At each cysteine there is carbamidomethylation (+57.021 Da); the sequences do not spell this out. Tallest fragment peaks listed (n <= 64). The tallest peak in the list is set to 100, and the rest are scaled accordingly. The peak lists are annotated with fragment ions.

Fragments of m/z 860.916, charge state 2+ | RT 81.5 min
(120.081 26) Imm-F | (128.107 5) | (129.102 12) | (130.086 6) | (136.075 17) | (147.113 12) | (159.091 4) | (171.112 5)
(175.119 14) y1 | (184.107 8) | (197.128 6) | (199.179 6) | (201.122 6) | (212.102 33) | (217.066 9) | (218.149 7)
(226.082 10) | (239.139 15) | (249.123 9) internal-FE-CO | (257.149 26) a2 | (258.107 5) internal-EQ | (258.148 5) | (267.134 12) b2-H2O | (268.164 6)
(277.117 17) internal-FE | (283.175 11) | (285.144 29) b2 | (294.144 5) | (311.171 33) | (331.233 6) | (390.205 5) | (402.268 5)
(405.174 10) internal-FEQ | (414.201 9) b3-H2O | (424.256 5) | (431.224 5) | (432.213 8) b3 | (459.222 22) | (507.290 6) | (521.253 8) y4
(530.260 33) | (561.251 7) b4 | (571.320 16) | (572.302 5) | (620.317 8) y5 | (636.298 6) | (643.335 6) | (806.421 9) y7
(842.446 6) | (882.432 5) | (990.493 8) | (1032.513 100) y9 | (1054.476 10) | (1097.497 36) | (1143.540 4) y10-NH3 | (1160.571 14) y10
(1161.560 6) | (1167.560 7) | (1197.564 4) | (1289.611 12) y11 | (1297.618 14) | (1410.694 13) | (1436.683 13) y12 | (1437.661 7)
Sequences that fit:
  (ac)-EIFEQPESVVNTMR [0.75]
  other [0.25]

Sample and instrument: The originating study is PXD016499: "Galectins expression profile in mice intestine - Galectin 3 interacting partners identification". Material from Mus musculus was analysed. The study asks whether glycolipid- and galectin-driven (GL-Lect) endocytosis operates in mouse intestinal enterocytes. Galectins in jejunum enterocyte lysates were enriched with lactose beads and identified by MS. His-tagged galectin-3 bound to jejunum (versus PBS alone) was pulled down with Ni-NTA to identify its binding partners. Conditions of this sample: strain: C57BL/6; material: jejunum enterocytes. Proteins were proteolysed with trypsin. These are HCD spectra.